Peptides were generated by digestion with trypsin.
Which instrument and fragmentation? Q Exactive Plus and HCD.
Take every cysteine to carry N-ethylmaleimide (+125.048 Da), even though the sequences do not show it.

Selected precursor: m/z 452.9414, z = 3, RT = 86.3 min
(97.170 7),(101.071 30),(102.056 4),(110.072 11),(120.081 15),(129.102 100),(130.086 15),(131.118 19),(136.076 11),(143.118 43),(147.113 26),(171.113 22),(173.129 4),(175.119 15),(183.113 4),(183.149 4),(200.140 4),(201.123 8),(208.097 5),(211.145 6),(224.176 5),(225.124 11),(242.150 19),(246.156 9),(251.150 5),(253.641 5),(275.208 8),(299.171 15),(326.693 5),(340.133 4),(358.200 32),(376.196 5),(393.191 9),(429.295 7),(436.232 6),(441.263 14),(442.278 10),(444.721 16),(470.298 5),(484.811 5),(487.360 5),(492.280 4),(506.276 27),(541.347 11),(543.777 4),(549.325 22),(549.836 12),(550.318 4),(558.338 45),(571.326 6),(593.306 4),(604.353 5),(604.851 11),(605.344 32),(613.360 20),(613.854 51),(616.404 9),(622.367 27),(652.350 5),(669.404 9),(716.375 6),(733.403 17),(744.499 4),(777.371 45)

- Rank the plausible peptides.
  LQEELKELVKK (very high)

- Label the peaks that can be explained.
  147.113: y1
275.208: y2
487.360: y4
616.404: y5
744.499: y6
429.295: y7²⁺
558.338: y9²⁺
622.367: y10²⁺
242.150: b2
129.102: y1-H2O
130.086: y1-NH3
484.811: y8-H2O²⁺
613.360: y10-H2O²⁺
613.854: y10-NH3²⁺
225.124: b2-NH3
470.298: int. KELV
101.071: imm Q
102.056: imm E
Likely interfering peptide: GLQVLM[Oxidation]AR (2+, m/z 452.26): b2 171.113, y1 175.119, y2 246.156, b3 299.171, y3 393.191, y4 506.276, y5 605.344, y6 733.403